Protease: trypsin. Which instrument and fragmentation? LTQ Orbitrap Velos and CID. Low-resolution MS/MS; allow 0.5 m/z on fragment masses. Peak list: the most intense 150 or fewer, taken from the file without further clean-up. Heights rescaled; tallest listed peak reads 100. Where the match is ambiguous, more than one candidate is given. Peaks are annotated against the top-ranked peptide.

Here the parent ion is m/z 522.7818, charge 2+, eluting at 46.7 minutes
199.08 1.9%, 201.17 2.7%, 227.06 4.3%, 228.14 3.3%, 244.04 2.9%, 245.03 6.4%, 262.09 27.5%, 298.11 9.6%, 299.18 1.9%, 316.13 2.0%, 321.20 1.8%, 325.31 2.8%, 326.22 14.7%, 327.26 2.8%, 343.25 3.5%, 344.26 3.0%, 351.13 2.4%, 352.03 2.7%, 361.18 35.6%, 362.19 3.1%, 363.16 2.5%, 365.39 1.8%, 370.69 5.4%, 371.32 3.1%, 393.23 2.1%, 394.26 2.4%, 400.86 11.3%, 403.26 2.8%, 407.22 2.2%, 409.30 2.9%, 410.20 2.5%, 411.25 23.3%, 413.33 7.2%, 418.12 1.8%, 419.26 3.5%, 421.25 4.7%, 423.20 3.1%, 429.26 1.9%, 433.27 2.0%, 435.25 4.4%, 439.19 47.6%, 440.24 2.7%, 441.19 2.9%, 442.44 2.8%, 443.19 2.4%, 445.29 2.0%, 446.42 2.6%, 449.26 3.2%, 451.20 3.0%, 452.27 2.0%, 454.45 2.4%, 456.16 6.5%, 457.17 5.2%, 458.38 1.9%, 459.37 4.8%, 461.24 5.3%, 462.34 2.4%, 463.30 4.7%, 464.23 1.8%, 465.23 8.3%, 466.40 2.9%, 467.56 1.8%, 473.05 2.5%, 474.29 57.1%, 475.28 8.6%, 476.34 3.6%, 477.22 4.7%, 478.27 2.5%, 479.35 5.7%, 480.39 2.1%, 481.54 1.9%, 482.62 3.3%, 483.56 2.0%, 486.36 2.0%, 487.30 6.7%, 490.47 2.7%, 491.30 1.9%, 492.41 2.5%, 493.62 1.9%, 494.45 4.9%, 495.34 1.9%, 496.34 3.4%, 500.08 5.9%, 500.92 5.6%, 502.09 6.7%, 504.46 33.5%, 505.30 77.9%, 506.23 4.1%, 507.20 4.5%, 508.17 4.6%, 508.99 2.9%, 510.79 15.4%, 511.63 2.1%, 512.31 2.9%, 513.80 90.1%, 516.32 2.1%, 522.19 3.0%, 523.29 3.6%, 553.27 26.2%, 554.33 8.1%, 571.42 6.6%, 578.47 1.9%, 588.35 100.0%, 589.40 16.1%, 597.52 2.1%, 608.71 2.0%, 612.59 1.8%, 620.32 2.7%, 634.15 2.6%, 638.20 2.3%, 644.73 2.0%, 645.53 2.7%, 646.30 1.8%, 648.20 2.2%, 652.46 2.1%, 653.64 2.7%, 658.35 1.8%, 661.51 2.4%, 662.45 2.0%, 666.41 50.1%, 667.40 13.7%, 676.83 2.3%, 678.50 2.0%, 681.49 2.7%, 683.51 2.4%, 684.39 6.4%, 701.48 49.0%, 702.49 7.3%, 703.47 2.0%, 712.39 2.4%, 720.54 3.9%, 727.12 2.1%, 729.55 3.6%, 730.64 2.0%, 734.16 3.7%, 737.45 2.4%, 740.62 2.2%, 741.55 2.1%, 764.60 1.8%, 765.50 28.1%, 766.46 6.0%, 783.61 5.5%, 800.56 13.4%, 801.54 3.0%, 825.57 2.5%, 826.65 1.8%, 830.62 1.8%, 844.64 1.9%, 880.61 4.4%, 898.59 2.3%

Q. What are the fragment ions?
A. y_2 +DK (262.09); y_3 +V (361.18); y_4 +I (474.29); y_5 +N (588.35); y_6 +L (701.48); y_7 +V (800.56); y_7 2+ (400.86); b_2 +ED (245.03); b_2-H2O (227.06); b_3-H2O (326.22); b_4-H2O (439.19); b_5-H2O (553.27); b_6-H2O (666.41); b_7-H2O (765.50); p-H2O 2+ (513.80); y_3 isotope (362.19); b_4-H2O isotope (440.24); y_4 isotope (475.28); b_5-H2O isotope (554.33); y_5 isotope (589.40); b_6-H2O isotope (667.40); y_6 isotope (702.49); y_7 isotope (801.54)

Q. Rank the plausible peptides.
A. EDVLNIVDK (prob. 99%)

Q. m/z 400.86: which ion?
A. The annotation at m/z 400.86 is y_7 2+, which stands for the last 7 residues (VLNIVDK), charge 2+.

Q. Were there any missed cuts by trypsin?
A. There are none.

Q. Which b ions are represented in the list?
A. b2.